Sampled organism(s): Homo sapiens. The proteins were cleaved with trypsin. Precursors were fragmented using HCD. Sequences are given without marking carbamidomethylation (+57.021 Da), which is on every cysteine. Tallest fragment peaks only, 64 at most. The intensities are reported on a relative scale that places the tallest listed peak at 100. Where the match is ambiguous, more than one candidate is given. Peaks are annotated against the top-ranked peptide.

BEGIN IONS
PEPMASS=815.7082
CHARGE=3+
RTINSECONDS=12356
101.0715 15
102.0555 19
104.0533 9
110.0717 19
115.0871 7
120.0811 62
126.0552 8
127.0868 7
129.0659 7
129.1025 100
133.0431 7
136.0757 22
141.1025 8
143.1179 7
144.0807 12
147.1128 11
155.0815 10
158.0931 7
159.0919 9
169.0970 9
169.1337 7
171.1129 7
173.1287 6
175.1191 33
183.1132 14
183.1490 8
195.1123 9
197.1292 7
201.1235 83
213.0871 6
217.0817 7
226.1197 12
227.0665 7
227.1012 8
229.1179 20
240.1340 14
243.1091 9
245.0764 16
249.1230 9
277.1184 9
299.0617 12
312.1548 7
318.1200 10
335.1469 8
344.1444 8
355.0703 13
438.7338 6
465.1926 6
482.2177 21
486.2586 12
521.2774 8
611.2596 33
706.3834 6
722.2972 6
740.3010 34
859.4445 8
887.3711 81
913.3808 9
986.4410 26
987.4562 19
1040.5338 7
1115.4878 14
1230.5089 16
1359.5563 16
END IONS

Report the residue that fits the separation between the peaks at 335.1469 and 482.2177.
It works out to 147.0708, which fits phenylalanine (F) (residue mass 147.0684).

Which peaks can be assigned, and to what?
101.0715 immonium Q
102.0555 immonium E
104.0533 immonium M
120.0811 immonium F
133.0431 immonium C(cam)
158.0931 y(1)-NH3
175.1191 y(1)
201.1235 a(2)
217.0817 int. ED-CO
227.0665 int. ED-H2O
229.1179 b(2)
243.1091 int. NQ
245.0764 int. ED
249.1230 int. FE-CO
277.1184 int. FE
318.1200 y(2)-NH3
335.1469 y(2)
344.1444 int. VED
465.1926 y(3)-NH3
482.2177 y(3)
486.2586 b(4)
611.2596 y(4)
722.2972 y(5)-H2O
740.3010 y(5)
887.3711 y(6)
986.4410 y(7)
1115.4878 y(8)
1230.5089 y(9)
1359.5563 y(10)

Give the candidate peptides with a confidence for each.
- DLKEKMNQVEDEVFEEFCR | 0.99

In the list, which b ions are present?
b2 and b4.

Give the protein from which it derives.
Structural maintenance of chromosomes protein 1A (SMC1A, Q14683), residues 764 to 782.

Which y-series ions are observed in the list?
y1, y2, y3, y4, y5, y6, y7, y8, y9 and y10.